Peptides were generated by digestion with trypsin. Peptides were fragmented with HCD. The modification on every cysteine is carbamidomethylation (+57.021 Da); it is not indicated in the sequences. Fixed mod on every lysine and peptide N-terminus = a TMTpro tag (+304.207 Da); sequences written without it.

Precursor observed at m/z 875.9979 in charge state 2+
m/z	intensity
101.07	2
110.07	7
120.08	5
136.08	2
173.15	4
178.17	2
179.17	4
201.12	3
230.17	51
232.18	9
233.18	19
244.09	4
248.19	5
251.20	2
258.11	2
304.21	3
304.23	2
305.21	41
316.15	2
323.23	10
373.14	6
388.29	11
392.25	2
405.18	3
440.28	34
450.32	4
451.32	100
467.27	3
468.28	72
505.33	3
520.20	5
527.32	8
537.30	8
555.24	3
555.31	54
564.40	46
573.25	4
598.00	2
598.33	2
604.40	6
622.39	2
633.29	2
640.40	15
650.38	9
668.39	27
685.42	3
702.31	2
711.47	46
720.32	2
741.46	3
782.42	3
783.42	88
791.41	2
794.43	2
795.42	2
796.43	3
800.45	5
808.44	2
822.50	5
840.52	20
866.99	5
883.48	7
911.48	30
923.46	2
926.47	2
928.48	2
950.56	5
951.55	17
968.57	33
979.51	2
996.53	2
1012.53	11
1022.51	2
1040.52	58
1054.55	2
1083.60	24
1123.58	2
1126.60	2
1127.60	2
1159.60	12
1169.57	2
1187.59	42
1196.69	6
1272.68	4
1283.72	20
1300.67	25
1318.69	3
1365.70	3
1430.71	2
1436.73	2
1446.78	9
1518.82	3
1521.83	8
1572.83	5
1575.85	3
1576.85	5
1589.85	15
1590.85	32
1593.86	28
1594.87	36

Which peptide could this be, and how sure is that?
{"YSIDQEFLK": "99%"}

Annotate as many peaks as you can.
101.07: imm. Q
120.08: imm. F
136.08: imm. Y
201.12: int. SI
244.09: int. DQ
258.11: int. QE
305.21: intact tag
316.15: int. SID
373.14: int. DQE
405.18: int. QEF
440.28: a1
451.32: y1
468.28: b1
520.20: int. DQEF
527.32: a2
537.30: b2-H2O
555.31: b2
564.40: y2
640.40: a3
650.38: b3-H2O
668.39: b3
711.47: y3
783.42: b4
822.50: y4-H2O
840.52: y4
866.99: parent-H2O++
883.48: a5
911.48: b5
950.56: y5-H2O
951.55: y5-NH3
968.57: y5
1012.53: a6
1022.51: b6-H2O
1040.52: b6
1083.60: y6
1159.60: a7
1169.57: b7-H2O
1187.59: b7
1196.69: y7
1272.68: a8
1283.72: y8
1300.67: b8